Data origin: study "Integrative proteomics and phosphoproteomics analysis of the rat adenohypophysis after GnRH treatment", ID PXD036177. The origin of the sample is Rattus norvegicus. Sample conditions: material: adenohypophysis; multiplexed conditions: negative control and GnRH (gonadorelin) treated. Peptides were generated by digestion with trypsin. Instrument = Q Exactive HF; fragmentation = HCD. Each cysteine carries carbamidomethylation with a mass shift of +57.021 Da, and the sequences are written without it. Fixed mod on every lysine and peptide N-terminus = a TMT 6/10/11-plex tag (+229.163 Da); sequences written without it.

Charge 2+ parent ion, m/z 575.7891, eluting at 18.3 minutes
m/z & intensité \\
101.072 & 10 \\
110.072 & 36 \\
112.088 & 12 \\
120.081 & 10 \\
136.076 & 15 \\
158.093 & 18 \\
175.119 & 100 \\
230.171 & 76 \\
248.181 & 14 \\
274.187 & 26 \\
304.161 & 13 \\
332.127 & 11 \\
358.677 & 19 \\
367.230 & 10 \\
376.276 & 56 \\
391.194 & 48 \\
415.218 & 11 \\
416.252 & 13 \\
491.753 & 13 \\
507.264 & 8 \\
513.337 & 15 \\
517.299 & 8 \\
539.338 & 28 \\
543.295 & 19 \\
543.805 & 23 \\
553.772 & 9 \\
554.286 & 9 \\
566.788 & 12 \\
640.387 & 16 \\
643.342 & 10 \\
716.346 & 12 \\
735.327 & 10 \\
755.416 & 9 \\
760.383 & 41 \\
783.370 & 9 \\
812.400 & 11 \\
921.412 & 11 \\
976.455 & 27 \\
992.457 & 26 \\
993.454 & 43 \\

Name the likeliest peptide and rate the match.
WTQDTDR (prob. 85%)

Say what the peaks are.
175.119 y1; 391.194 y3; 735.327 y6; 416.252 b1; 517.299 b2; 760.383 b4; 976.455 b6; 158.093 y1-NH3; 566.788 precursor-H2O++; 101.072 immonium Q; 112.088 immonium R-NH3; 230.171 intact tag

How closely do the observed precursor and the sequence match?
The calculated m/z comes out at 575.7881, for an error of +1.7 ppm.

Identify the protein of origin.
Beta-glucuronidase (Gusb, P06760), residues 111 to 117.

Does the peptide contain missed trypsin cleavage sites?
No missed sites.

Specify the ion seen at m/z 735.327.
What appears at m/z 735.327 is y6, namely the last 6 residues (TQDTDR), charge 1+.